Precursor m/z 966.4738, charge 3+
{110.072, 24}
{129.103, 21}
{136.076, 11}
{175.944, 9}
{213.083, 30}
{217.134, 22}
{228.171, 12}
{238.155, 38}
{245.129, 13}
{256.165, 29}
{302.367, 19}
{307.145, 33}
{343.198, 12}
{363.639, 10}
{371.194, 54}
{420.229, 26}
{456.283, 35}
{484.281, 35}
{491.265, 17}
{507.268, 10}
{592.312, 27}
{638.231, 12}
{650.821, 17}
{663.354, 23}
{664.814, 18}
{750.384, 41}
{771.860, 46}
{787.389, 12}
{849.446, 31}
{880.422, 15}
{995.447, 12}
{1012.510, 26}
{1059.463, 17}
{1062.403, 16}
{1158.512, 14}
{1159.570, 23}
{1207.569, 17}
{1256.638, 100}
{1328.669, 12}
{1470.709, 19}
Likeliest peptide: [Formyl]-KVDISTDM[Oxidation]LGSHVDVPFYVSATALC[Carbamidomethyl]K, 75% / KVDIS[Formyl]TDM[Oxidation]LGSHVDVPFYVSATALC[Carbamidomethyl]K, 5%
Interpreted peaks (first sequence): 1256.638 (y11), 371.194 (b3), 771.860 (b14(2+)), 750.384 (y7), 238.155 (b2-H2O), 484.281 (b4), 456.283 (a4), 307.145 (y2), 849.446 (y8), 256.165 (b2), 592.312 (y5), 420.229 (y3), 1012.510 (y9), 110.072 (imm H), 1159.570 (y10), 663.354 (y6), 217.134 (internal-PF-CO), 129.103 (a1), 1470.709 (y13), 664.814 (b12(2+)), 1207.569 (y22(2+)), 491.265 (y4), 245.129 (internal-PF), 343.198 (a3), 787.389 (b7), 228.171 (a2), 136.076 (imm Y)

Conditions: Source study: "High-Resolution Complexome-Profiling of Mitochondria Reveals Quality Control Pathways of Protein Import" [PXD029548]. The analysed material came from Saccharomyces cerevisiae. Mitochondria (1 mg) isolated by differential centrifugation, solubilised in 1% digitonin, separated by blue native gradient PAGE, cryo-sliced (300 µm); slices digested and analysed by LC-MS/MS on an Orbitrap Exploris 480. The digest was prepared with trypsin. These spectra were measured on Orbitrap Exploris 480.